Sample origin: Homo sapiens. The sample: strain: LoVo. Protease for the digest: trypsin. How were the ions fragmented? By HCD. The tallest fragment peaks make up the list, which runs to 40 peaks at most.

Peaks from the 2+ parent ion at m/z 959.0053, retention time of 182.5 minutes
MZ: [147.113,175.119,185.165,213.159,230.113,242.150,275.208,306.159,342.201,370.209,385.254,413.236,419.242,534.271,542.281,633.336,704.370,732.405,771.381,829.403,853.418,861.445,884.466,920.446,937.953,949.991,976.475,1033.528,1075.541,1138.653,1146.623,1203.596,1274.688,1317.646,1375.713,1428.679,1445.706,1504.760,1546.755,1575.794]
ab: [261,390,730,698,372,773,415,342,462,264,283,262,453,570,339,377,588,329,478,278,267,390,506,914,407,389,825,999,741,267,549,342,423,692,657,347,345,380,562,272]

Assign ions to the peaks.
147.113 y1 +K | 275.208 y2 +K | 704.370 y5 +WQD | 920.446 y7 +TD | 1033.528 y8 +L | 1146.623 y9 +I | 1274.688 y10 +Q | 1375.713 y11 +T | 1504.760 y12 +E | 1575.794 y13 +A | 213.159 b2 +VL | 342.201 b3 +E | 413.236 b4 +A | 542.281 b5 +E | 771.381 b7 +TQ | 884.466 b8 +I | 185.165 a2 | 949.991 precursor-H2O++ | 230.113 TQ internal | 242.150 QI internal

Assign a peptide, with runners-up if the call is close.
VLEAETQILTDWQDKK
Probability: 0.99

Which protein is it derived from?
Transcriptional adapter 3 (TADA3, O75528), residues 63 to 78.

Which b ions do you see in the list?
b2, b3, b4, b5, b7 and b8.